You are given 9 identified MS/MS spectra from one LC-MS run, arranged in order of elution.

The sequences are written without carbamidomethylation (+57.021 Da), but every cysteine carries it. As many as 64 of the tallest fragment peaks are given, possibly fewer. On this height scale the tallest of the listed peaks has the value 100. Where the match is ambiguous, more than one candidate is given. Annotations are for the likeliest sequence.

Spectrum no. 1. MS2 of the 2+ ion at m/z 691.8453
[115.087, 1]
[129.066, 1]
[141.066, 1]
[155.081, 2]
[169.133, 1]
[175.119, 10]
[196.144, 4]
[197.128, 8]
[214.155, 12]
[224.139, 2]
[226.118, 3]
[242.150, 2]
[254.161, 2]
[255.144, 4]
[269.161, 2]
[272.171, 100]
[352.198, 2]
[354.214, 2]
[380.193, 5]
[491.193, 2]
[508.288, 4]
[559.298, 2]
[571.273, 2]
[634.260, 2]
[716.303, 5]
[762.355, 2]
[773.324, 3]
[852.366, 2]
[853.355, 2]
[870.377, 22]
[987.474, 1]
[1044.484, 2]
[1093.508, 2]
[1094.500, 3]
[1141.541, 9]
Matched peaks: 175.119 y1, 272.171 y2, 634.260 y5, 762.355 y6, 987.474 y8, 1044.484 y9, 1141.541 y10, 571.273 y10^2+, 242.150 b2, 254.161 y2-18, 255.144 y2-17, 224.139 b2-18, 1093.508 b10-18, 1094.500 b10-17, 214.155 a2, 155.081 int PG, 226.118 int PQ, 354.214 int PQK, 380.193 int PGPQ, 491.193 int KCSD, 508.288 int PGPQK, 716.303 int PQKCSD
ID: QLPGPQKCSDPR (firm, 99%)
Modified residues: only the fixed ones
Bond coverage: 7 of 11
Precursor neutral mass: 1381.676 Da

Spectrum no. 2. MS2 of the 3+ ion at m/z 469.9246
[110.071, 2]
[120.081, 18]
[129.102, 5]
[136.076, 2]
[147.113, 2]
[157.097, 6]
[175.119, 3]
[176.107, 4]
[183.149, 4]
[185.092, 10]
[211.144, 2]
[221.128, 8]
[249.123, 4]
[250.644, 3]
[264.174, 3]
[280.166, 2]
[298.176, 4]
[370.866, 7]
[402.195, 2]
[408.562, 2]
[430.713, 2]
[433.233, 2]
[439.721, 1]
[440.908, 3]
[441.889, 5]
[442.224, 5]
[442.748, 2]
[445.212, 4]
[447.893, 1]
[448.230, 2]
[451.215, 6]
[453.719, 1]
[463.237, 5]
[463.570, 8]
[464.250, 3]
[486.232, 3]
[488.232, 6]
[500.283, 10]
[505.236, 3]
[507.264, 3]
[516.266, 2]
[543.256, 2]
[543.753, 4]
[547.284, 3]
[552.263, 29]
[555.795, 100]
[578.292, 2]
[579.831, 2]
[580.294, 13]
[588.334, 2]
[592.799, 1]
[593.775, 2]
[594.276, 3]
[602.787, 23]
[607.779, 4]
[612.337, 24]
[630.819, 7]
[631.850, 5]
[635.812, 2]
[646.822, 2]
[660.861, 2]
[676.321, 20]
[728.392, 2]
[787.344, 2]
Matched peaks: 175.119 y1, 728.392 y6, 442.748 y7^2+, 507.264 y8^2+, 555.795 y9^2+, 370.866 y9^3+, 612.337 y10^2+, 408.562 y10^3+, 660.861 y11^2+, 185.092 b2, 298.176 b3, 547.284 y9-17^2+, 280.166 b3-18, 157.097 a2, 464.250 precursor-17^3+
ID: SPLPERPPCKAR (good, 90%)
Modified residues: only the fixed ones
Bond coverage: 7 of 11
Precursor neutral mass: 1406.752 Da

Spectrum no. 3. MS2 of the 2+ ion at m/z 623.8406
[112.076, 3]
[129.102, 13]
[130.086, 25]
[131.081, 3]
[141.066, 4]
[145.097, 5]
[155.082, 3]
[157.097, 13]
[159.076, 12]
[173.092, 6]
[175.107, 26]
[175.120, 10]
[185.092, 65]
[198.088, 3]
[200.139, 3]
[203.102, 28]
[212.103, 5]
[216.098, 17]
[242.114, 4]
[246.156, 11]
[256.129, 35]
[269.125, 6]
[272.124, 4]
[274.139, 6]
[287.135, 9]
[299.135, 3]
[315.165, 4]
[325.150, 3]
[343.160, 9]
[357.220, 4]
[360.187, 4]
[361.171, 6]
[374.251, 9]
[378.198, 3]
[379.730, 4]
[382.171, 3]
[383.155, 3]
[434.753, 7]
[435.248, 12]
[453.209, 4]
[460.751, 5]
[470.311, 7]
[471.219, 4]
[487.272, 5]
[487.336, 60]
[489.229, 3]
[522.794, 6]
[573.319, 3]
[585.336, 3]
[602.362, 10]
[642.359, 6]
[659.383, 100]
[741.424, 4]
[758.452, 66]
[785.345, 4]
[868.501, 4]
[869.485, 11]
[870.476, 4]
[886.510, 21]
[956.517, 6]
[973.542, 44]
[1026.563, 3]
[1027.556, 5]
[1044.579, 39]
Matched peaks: 175.120 y1, 246.156 y2, 374.251 y3, 487.336 y4, 602.362 y5, 659.383 y6, 758.452 y7, 379.730 y7^2+, 886.510 y8, 973.542 y9, 487.272 y9^2+, 1044.579 y10, 522.794 y10^2+, 573.319 y11^2+, 203.102 b2, 274.139 b3, 361.171 b4, 489.229 b5, 357.220 y3-17, 470.311 y4-17, 585.336 y5-17, 642.359 y6-17, 741.424 y7-17, 868.501 y8-18, 869.485 y8-17, 434.753 y8-18^2+, 435.248 y8-17^2+, 956.517 y9-17, 1026.563 y10-18, 1027.556 y10-17, 185.092 b2-18, 256.129 b3-18, 343.160 b4-18, 471.219 b5-18, 175.107 a2, 129.102 int VG-28, 131.081 int AS-28, 141.066 int AS-18, 145.097 int TA-28, 155.082 int TA-18, 157.097 int VG, 159.076 int AS, 173.092 int TA, 198.088 int SQ-18, 200.139 int KA, 216.098 int SQ, 269.125 int ASQ-18, 272.124 int VGD, 287.135 int ASQ, 315.165 int SQV
ID: TTASQVGDLKAR (firm, 99%)
Modified residues: none
Bond coverage: 11 of 11
Precursor neutral mass: 1245.667 Da

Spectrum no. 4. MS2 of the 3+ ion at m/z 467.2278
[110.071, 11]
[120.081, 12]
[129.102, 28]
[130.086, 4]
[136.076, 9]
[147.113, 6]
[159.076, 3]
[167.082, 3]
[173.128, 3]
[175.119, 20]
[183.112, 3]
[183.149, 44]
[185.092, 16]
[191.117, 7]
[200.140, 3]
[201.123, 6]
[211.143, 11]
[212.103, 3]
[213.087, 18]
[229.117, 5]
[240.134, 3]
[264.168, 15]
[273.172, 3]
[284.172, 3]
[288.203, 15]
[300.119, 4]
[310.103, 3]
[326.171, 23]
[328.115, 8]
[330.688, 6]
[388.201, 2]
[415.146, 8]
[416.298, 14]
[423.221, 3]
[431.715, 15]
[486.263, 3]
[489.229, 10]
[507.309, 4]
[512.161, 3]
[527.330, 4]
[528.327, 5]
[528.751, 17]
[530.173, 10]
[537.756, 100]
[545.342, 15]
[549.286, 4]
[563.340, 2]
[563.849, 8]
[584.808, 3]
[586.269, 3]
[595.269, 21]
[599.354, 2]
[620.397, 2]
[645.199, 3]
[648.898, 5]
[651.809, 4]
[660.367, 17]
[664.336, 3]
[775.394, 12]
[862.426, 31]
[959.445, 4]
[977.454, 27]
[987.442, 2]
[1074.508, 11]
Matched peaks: 175.119 y1, 288.203 y2, 416.298 y3, 545.342 y4, 273.172 y4^2+, 660.367 y5, 330.688 y5^2+, 775.394 y6, 388.201 y6^2+, 862.426 y7, 431.715 y7^2+, 977.454 y8, 489.229 y8^2+, 1074.508 y9, 537.756 y9^2+, 595.269 y10^2+, 651.809 y11^2+, 211.143 b2, 326.171 b3, 423.221 b4, 200.140 y3-17^2+, 527.330 y4-18, 264.168 y4-18^2+, 959.445 y8-18, 528.751 y9-18^2+, 586.269 y10-18^2+, 183.149 a2, 185.092 int DP-28, 201.123 int LD-28, 213.087 int DP, 229.117 int LD, 300.119 int PDS, 328.115 int DPD, 415.146 int DPDS, 530.173 int PDSDD
ID: PLDPDSDDEKIR (firm, 99%)
Modified residues: none
Bond coverage: 11 of 11
Precursor neutral mass: 1398.662 Da

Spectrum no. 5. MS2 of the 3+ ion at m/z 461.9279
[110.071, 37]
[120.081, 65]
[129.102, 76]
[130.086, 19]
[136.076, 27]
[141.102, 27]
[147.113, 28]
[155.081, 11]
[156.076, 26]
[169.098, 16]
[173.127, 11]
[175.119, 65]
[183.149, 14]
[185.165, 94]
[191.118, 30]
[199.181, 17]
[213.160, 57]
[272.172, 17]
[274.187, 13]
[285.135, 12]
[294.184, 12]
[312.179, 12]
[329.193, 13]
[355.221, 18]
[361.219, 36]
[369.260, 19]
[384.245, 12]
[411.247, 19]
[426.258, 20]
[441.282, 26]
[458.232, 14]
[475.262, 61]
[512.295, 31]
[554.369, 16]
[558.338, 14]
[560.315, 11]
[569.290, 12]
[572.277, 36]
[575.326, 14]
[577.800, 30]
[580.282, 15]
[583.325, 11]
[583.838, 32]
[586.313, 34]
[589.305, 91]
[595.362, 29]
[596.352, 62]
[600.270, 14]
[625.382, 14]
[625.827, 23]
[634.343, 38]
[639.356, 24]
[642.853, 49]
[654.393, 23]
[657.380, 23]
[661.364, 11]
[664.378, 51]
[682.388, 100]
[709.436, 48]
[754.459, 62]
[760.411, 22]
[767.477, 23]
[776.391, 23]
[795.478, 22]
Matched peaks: 175.119 y1, 274.187 y2, 361.219 y3, 475.262 y4, 589.305 y5, 586.313 y10^2+, 642.853 y11^2+, 213.160 b2, 369.260 b3, 595.362 b5, 682.388 b6, 795.478 b7, 458.232 y4-17, 572.277 y5-17, 577.800 y10-17^2+, 634.343 y11-17^2+, 664.378 b6-18, 185.165 a2, 654.393 a6, 767.477 a7
ID: VLRPESLNNSVR (firm, 99%)
Modified residues: none
Bond coverage: 10 of 11
Precursor neutral mass: 1382.762 Da

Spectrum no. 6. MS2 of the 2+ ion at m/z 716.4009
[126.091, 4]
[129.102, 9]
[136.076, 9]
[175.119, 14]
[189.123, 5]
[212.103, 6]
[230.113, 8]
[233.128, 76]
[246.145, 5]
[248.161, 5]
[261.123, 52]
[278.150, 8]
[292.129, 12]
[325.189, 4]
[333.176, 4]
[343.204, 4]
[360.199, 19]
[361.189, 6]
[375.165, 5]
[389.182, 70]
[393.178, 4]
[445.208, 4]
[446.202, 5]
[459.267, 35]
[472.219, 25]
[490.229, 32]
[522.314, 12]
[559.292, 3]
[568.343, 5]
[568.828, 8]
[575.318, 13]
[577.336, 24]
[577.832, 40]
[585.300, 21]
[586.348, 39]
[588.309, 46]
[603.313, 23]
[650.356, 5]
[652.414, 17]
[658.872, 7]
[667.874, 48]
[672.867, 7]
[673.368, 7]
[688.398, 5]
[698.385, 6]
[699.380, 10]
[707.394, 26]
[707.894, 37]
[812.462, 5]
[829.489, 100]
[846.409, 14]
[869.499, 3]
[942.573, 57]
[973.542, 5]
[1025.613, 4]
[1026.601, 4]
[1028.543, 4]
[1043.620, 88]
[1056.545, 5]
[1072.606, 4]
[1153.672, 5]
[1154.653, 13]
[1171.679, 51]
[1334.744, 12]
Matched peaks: 175.119 y1, 360.199 y3, 459.267 y4, 588.309 y5, 829.489 y7, 942.573 y8, 1043.620 y9, 522.314 y9^2+, 1171.679 y10, 586.348 y10^2+, 1334.744 y11, 667.874 y11^2+, 261.123 b2, 389.182 b3, 490.229 b4, 603.313 b5, 973.542 b8, 1072.606 b9, 812.462 y7-17, 1025.613 y9-18, 1026.601 y9-17, 1153.672 y10-18, 1154.653 y10-17, 577.336 y10-18^2+, 577.832 y10-17^2+, 658.872 y11-18^2+, 472.219 b4-18, 585.300 b5-18, 698.385 b6-18, 233.128 a2, 361.189 a3, 575.318 a5, 707.394 precursor-18^2+, 707.894 precursor-17^2+, 212.103 int QT-18, 230.113 int QT, 292.129 int YQ, 375.165 int YQT-18, 393.178 int YQT, 136.076 Imm-Y
ID: PYQTLIKEVGQR (firm, 99%)
Modified residues: none
Bond coverage: 9 of 11
Precursor neutral mass: 1430.787 Da

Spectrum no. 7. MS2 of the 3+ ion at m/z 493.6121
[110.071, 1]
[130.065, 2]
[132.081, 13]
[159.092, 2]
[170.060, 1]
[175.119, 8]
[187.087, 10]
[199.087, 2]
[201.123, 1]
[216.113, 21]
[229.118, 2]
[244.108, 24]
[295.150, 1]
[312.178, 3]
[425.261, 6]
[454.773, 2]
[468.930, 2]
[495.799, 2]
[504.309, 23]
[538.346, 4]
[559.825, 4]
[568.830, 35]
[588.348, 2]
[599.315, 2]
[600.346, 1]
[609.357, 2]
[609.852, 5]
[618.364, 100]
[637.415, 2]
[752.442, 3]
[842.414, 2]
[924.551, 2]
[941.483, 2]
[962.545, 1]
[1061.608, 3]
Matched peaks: 175.119 y1, 312.178 y2, 425.261 y3, 538.346 y4, 637.415 y5, 752.442 y6, 454.773 y7^2+, 504.309 y8^2+, 568.830 y9^2+, 618.364 y10^2+, 244.108 b2, 842.414 b7, 941.483 b8, 295.150 y2-17, 495.799 y8-17^2+, 559.825 y9-18^2+, 609.357 y10-18^2+, 609.852 y10-17^2+, 216.113 a2, 201.123 int VE-28, 229.118 int VE, 110.071 Imm-H, 159.092 Imm-W
ID: GWVEVRDVIIHR (firm, 99%)
Modified residues: none
Bond coverage: 10 of 11
Precursor neutral mass: 1477.814 Da

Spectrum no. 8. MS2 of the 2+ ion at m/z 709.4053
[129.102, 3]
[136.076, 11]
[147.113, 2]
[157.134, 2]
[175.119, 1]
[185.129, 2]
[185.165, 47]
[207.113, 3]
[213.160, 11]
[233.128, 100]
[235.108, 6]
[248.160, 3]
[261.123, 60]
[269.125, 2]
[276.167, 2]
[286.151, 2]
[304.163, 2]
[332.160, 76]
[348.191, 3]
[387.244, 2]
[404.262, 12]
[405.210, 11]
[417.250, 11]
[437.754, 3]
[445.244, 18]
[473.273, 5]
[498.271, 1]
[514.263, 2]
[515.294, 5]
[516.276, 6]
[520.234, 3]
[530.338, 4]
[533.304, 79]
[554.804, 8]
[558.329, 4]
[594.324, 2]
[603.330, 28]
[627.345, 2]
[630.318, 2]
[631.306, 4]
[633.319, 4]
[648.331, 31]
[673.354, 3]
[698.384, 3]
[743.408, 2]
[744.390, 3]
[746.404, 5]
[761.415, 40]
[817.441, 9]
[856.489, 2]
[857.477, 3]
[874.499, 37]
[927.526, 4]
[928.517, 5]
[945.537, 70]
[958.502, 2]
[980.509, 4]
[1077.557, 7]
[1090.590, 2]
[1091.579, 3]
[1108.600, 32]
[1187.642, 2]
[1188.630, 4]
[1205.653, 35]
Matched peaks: 147.113 y1, 248.160 y2, 404.262 y3, 533.304 y4, 648.331 y5, 761.415 y6, 874.499 y7, 437.754 y7^2+, 945.537 y8, 1108.600 y9, 554.804 y9^2+, 1205.653 y10, 603.330 y10^2+, 213.160 b2, 473.273 b4, 129.102 y1-18, 515.294 y4-18, 516.276 y4-17, 630.318 y5-18, 631.306 y5-17, 743.408 y6-18, 744.390 y6-17, 856.489 y7-18, 857.477 y7-17, 927.526 y8-18, 928.517 y8-17, 1090.590 y9-18, 1091.579 y9-17, 1187.642 y10-18, 1188.630 y10-17, 594.324 y10-18^2+, 627.345 b11-18^2+, 185.165 a2, 157.134 int AL-28, 185.129 int AL, 207.113 int YA-28, 233.128 int PY-28, 235.108 int YA, 261.123 int PY, 286.151 int ER, 332.160 int PYA, 348.191 int YAL, 445.244 int PYAL, 514.263 int LDER, 558.329 int PYALL, 673.354 int PYALLD, 136.076 Imm-Y
ID: LVPYALLDERTK (firm, 99%)
Modified residues: none
Bond coverage: 10 of 11
Precursor neutral mass: 1416.796 Da

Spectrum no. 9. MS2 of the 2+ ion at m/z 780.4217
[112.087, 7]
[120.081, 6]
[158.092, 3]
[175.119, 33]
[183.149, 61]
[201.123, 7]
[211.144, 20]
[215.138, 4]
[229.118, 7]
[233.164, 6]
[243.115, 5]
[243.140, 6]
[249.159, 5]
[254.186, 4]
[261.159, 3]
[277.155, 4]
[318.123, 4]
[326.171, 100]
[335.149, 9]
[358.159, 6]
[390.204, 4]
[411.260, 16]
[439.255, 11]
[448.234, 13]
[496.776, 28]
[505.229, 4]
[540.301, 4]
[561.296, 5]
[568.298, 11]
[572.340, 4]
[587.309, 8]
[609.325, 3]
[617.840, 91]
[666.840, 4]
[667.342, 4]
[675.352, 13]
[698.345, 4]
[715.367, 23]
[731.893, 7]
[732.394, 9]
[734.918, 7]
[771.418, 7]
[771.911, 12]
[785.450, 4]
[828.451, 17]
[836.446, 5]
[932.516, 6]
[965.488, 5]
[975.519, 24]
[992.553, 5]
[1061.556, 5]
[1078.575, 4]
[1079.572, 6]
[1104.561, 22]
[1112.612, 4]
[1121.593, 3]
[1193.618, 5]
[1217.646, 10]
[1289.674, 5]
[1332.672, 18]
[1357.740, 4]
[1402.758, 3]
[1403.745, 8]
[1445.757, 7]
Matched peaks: 175.119 y1, 335.149 y2, 448.234 y3, 732.394 y5, 992.553 y7, 496.776 y7^2+, 1121.593 y8, 561.296 y8^2+, 617.840 y9^2+, 675.352 y10^2+, 731.893 y11^2+, 211.144 b2, 326.171 b3, 439.255 b4, 568.298 b5, 715.367 b6, 828.451 b7, 1112.612 b9, 158.092 y1-17, 318.123 y2-17, 587.309 y4-17, 975.519 y7-17, 1104.561 y8-17, 1217.646 y9-17, 609.325 y9-17^2+, 1332.672 y10-17, 666.840 y10-17^2+, 1445.757 y11-17, 183.149 a2, 411.260 a4, 540.301 a5, 771.418 precursor-18^2+, 771.911 precursor-17^2+, 201.123 int LD-28, 229.118 int LD, 233.164 int FL-28, 261.159 int FL, 358.159 int DIE, 390.204 int IEF, 505.229 int DIEF, 112.087 Imm-R-17, 120.081 Imm-F, 667.342 y10-17^2+ isotope
ID: PLDIEFLQRLCR (firm, 99%)
Modified residues: only the fixed ones
Bond coverage: 10 of 11
Precursor neutral mass: 1558.829 Da

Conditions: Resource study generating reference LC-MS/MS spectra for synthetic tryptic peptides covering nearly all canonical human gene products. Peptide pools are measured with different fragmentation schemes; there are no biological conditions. The sample: run type: standard. Note that fragmentation was by HCD. These are synthetic peptides, not a digest.